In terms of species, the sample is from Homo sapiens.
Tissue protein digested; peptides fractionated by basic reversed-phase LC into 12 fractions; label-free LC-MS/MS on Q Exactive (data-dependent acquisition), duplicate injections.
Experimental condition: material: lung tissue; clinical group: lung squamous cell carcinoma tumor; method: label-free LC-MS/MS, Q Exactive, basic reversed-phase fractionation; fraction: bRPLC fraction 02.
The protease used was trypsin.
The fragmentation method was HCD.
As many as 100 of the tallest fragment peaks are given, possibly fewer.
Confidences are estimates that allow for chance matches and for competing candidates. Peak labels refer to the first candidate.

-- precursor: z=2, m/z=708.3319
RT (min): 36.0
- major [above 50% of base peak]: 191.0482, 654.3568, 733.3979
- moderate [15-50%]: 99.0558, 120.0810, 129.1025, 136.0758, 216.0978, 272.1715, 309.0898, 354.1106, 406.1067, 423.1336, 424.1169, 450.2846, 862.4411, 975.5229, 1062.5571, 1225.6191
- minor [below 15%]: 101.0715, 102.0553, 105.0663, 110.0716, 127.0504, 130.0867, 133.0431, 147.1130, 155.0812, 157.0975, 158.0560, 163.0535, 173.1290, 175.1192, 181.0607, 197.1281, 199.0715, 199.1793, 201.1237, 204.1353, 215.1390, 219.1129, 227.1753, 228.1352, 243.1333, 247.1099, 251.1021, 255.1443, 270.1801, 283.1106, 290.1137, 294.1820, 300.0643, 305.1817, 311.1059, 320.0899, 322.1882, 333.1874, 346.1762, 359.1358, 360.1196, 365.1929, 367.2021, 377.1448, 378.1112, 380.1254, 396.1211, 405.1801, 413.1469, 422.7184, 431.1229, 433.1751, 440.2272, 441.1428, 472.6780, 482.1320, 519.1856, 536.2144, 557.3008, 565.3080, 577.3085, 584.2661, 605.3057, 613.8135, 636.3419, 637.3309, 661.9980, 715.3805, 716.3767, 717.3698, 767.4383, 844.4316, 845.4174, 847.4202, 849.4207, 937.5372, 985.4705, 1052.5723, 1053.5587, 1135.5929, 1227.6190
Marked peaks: 147.1130 -> y1+ +K; 294.1820 -> y2+ +F; 450.2846 -> y3+ +R; 565.3080 -> y4+ +D; 636.3419 -> y5+ +A; 733.3979 -> y6+ +P; 367.2021 -> y6++; 862.4411 -> y7+ +E; 975.5229 -> y8+ +I; 1062.5571 -> y9+ +S; 1225.6191 -> y10+ +Y; 191.0482 -> b1+ +[+43.0058]-M[+15.9949]; 354.1106 -> b2+ +Y; 441.1428 -> b3+ +S; 129.1025 -> y1-H2O+; 130.0867 -> y1-NH3+; 715.3805 -> y6-H2O+; 716.3767 -> y6-NH3+; 844.4316 -> y7-H2O+; 845.4174 -> y7-NH3+; 422.7184 -> y7-H2O++; 290.1137 -> b2-CH4SO+; 377.1448 -> b3-CH4SO+; 423.1336 -> b3-H2O+; 536.2144 -> b4-H2O+; 163.0535 -> a1+; 413.1469 -> a3+; 173.1290 -> int. SI-CO; 201.1237 -> int. SI; 215.1390 -> int. IE-CO; 243.1333 -> int. IE; 251.1021 -> int. YS; 440.2272 -> int. PADR; 102.0553 -> imm. E; 120.0810 -> imm. F; 136.0758 -> imm. Y
Putative peptide: [+43.0058]-M[+15.9949]YSIEPADRFK - 0.99
Calculated mass: 1414.6551 Da; Precursor mass error: -4.1 ppm; Cleavages seen: 10 of 10; Taxon: Homo sapiens; Stretches of unproven order: none